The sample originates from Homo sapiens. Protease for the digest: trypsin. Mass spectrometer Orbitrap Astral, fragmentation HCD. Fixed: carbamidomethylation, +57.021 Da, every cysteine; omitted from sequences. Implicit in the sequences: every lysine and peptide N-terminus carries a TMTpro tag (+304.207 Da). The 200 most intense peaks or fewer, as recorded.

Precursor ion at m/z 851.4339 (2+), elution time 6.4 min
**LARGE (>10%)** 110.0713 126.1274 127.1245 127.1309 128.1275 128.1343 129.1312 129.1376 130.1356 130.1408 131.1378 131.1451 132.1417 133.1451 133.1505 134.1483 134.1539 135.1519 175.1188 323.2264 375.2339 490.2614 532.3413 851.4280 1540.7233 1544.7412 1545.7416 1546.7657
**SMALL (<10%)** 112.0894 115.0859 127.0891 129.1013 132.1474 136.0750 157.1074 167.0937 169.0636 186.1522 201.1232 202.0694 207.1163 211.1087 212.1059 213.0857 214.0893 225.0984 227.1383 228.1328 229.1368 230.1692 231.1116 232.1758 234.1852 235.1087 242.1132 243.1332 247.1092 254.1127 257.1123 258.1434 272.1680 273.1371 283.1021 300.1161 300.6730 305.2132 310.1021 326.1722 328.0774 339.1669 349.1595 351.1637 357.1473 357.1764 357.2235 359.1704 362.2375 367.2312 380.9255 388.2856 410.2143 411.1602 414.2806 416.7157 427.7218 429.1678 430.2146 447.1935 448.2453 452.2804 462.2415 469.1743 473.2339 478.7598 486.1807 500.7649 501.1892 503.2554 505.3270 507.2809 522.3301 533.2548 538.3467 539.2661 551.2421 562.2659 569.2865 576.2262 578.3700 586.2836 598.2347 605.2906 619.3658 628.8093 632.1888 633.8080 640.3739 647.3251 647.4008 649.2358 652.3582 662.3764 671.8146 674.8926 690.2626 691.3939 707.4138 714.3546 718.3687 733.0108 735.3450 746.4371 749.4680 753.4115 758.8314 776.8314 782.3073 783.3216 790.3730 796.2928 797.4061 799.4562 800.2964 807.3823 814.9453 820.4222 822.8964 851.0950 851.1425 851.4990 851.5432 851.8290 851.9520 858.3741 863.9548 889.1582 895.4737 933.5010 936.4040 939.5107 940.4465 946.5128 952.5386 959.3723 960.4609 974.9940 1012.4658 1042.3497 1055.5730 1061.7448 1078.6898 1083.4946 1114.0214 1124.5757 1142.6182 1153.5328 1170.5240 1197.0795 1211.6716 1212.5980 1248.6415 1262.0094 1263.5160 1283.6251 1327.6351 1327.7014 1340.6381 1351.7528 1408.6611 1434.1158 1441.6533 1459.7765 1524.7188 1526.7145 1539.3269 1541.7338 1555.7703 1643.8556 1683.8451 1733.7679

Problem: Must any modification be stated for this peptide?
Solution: The answer is no.

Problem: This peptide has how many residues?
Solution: The peptide is 13 residues long.

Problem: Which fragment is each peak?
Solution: 175.1188: y1 | 375.2339: y3 | 490.2614: y4 | 605.2906: y5 | 807.3823: y7 | 1083.4946: y9 | 1170.5240: y10 | 1283.6251: y11 | 1340.6381: y12 | 362.2375: b1 | 532.3413: b3 | 619.3658: b4 | 895.4737: b6 | 1212.5980: b9 | 1327.6351: b10 | 157.1074: y1-H2O | 357.2235: y3-H2O | 473.2339: y4-NH3 | 851.4280: precursor^2+ | 258.1434: int GLS | 305.2132: cleaved tag | 126.1274: reporter | 127.1245: reporter | 127.1309: reporter | 128.1275: reporter | 128.1343: reporter | 129.1312: reporter | 129.1376: reporter | 130.1356: reporter | 130.1408: reporter | 131.1378: reporter | 131.1451: reporter | 132.1417: reporter | 132.1474: reporter | 133.1451: reporter | 133.1505: reporter | 134.1483: reporter | 134.1539: reporter | 135.1519: reporter

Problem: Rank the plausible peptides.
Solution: GGLSFETTDDSLR (confidence 0.99)

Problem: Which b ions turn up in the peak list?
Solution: b1, b3, b4, b6, b9 and b10.

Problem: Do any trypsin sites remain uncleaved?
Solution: No, none.